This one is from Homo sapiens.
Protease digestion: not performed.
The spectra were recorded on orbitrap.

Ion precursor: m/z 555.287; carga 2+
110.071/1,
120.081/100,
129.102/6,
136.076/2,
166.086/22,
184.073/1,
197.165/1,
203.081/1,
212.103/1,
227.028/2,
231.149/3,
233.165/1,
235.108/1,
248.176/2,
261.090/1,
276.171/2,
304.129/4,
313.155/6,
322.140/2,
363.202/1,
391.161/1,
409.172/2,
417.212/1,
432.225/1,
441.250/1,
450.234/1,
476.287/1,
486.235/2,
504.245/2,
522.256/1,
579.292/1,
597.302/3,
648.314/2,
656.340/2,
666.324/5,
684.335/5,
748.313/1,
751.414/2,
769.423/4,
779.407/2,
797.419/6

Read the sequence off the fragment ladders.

The uncharged mass of the precursor at m/z 555.287 (2+) is 1108.559 Da.

Reading the b ions from the N-terminus, with a proton (1.007) as the start:
b2 276.171: +275.164 = maybe F + K; order not shown
b3 363.202: +87.031 = S
b4 450.234: +87.032 = S
b5 597.302: +147.068 = F
b6 684.335: +87.033 = S
b7 797.419: +113.084 = L/I
MH+ minus water minus the last b ion: 294.14 = possibly F + F

Sequence with mass gaps: [gap 275.164]SSFSL[gap 294.14]. I and L are not distinguished.

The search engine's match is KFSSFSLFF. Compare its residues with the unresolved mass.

Gap 275.164 -> KF (275.163)
Gap 294.14 -> FF (294.137)
Its calculated mass is 1108.559 Da, and the precursor gives 1108.559.

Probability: 99%
Ions assigned: Imm-F = 120.081; y1 = 166.086; internal-FS = 235.108; a2 = 248.176; b2 = 276.171; internal-FSS-H2O = 304.129; y2 = 313.155; internal-FSS = 322.140; b3 = 363.202; internal-SSFS = 409.172; b4-H2O = 432.225; b4 = 450.234; b5-H2O = 579.292; b5 = 597.302; a6 = 656.340; b6-H2O = 666.324; b6 = 684.335; a7 = 769.423; b7-H2O = 779.407; b7 = 797.419